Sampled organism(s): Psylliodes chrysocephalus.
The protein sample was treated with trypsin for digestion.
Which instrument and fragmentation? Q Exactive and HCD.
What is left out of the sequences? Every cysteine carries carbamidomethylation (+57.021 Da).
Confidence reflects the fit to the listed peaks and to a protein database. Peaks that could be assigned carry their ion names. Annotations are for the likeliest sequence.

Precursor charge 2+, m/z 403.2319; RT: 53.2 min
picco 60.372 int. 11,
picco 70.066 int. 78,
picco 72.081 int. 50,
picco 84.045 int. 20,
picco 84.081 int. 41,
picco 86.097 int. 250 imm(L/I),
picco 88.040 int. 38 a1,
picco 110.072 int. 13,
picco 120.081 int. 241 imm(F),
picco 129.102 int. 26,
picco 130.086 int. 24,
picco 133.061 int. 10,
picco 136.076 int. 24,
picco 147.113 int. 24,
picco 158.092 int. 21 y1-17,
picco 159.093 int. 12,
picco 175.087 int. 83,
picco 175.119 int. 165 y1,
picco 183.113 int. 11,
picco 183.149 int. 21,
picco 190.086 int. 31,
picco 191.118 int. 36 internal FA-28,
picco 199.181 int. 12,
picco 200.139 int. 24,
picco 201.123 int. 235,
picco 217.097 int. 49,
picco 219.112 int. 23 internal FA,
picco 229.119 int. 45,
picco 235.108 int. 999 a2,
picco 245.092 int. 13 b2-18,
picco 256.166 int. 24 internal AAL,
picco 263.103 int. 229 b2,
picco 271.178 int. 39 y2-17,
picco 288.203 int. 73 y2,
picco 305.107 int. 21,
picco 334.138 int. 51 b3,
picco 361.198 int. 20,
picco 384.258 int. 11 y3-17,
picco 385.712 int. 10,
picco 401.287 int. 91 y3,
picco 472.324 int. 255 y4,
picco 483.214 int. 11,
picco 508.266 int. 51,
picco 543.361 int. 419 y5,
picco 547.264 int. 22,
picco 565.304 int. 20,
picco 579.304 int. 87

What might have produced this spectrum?
1) DFAALLR (98%)

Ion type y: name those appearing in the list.
y1, y2, y3, y4 and y5.